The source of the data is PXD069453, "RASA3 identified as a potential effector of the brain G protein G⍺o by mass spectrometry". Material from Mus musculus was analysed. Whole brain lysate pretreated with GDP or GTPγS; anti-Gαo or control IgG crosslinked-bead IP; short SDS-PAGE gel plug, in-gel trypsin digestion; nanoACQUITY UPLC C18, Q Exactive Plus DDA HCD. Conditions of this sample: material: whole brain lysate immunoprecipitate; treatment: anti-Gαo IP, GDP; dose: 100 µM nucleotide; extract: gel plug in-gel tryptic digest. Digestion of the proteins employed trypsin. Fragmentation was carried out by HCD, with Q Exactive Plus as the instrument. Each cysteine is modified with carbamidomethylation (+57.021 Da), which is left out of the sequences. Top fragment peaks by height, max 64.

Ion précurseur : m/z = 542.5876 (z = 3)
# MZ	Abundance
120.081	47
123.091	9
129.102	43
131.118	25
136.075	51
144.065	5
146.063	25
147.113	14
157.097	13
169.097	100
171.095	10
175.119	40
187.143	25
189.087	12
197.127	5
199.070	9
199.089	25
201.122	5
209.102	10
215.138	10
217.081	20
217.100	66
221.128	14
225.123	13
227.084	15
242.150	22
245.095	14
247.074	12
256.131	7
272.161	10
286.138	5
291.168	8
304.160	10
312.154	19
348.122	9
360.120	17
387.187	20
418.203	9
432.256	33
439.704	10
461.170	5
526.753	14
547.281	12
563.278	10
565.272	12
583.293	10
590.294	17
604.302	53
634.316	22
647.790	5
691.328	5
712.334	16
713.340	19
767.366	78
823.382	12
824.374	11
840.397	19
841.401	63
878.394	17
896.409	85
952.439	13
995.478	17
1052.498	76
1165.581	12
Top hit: [Delta:H(2)C(2)]-AM[Oxidation]DTLGVEYGDKER (high, 85%)
Modified residues: an acetaldehyde adduct on the N-terminus and oxidation on M2; Calculated monoisotopic mass: 1624.7403 Da; Precursor mass error: +0.4 ppm; From protein: Guanine nucleotide-binding protein G(o) subunit alpha (Gnao1, P18872); Residues: 87-100
Peak labels: 129.102 is internal GV-CO, 136.075 is immonium Y, 157.097 is internal GV, 175.119 is y1, 187.143 is internal TL-CO, 189.087 is internal DT-CO, 197.127 is internal TL-H2O, 199.070 is internal DT-H2O, 215.138 is internal TL, 217.081 is internal DT, 217.100 is a2, 227.084 is b2-H2O, 245.095 is b2, 272.161 is internal TLG, 286.138 is internal GVE, 304.160 is y2, 360.120 is b3, 387.187 is internal DTLG, 432.256 is y3, 439.704 is y7-H2O^2, 461.170 is b4, 526.753 is y9^2, 547.281 is y4, 583.293 is y10^2, 604.302 is y5, 691.328 is y12^2, 712.334 is b7-H2O, 767.366 is y6, 878.394 is y7-H2O, 896.409 is y7, 995.478 is y8, 1052.498 is y9, 1165.581 is y10